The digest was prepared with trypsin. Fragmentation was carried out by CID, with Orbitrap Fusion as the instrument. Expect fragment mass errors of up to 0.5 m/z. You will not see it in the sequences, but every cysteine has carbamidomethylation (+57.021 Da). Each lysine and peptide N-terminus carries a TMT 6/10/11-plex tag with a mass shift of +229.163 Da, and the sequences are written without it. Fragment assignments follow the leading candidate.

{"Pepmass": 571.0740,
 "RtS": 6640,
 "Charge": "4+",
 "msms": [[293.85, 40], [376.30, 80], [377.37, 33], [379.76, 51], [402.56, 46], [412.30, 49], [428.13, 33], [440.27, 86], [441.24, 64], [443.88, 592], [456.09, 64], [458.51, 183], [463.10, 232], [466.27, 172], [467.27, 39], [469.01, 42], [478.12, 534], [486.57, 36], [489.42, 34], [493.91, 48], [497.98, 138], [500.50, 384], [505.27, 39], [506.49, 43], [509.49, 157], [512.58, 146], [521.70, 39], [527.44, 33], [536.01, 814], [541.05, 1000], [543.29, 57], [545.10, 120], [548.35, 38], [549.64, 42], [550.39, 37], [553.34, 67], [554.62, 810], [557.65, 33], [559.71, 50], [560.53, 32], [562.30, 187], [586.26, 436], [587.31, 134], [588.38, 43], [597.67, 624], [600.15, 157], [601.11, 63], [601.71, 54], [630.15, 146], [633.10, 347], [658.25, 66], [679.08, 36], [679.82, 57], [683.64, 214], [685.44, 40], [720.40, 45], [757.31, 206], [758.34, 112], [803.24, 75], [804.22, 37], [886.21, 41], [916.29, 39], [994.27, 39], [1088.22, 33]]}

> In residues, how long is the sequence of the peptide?
17 amino acid residues.

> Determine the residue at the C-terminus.
Arginine (R)

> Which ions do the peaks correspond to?
466.27 = y4, 463.10 = y6^2, 512.58 = y7^2, 541.05 = y8^2, 597.67 = y9^2, 633.10 = y10^2, 683.64 = y11^2, 803.24 = b5, 509.49 = b7^2, 545.10 = b8^2, 630.15 = b10^2, 536.01 = b8-H2O^2, 467.27 = y4 isotope, 804.22 = b5 isotope

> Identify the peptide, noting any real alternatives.
MTPEDLTAIGVTKPGHR
Match confidence: 99%